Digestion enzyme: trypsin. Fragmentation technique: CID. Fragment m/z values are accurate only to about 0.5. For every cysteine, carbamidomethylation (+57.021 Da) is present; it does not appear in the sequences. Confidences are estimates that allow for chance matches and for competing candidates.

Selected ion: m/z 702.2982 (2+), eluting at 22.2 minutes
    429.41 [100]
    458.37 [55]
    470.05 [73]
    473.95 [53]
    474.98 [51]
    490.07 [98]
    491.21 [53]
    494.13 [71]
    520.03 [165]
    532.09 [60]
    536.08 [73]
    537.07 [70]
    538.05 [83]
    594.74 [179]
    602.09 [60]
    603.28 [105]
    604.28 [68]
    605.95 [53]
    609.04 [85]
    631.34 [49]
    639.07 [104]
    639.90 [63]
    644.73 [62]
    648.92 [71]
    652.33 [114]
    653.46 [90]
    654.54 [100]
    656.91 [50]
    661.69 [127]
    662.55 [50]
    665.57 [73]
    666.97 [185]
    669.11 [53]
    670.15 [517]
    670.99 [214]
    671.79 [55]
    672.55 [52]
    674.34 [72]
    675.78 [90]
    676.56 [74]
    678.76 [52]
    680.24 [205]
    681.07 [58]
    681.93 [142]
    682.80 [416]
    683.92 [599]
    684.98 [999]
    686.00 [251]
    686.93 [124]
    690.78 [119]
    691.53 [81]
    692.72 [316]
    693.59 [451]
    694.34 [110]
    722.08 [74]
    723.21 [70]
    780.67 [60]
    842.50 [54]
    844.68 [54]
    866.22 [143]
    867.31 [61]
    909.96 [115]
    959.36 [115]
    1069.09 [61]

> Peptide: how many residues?
Peptide length = 13 residues.

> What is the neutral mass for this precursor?
Mass (neutral) 1402.582 Da, computed as (m/z − 1.00728) × 2.

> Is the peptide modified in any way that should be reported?
Yes, it bears cyclisation to pyroglutamate on the N-terminus and oxidation on M11.

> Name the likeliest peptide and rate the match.
(-17.03)-QSHSDGSLDTM(+15.99)AR
Match probability: 95%

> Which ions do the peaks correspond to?
ion	m/z
y4	494.13
b5-H2O	520.03
b5	538.05
y11++	603.28
y5	609.04
b7	681.93
y6	722.08
y8	866.22
y8 iso1	867.31
b9	909.96

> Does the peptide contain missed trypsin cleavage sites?
No.

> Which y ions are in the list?
y4, y5, y6, y8 and y11.

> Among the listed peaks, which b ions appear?
b5, b7 and b9.

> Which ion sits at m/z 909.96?
You are looking at b9 at m/z 909.96, which corresponds to the first 9 residues (QSHSDGSLD), charge 1+.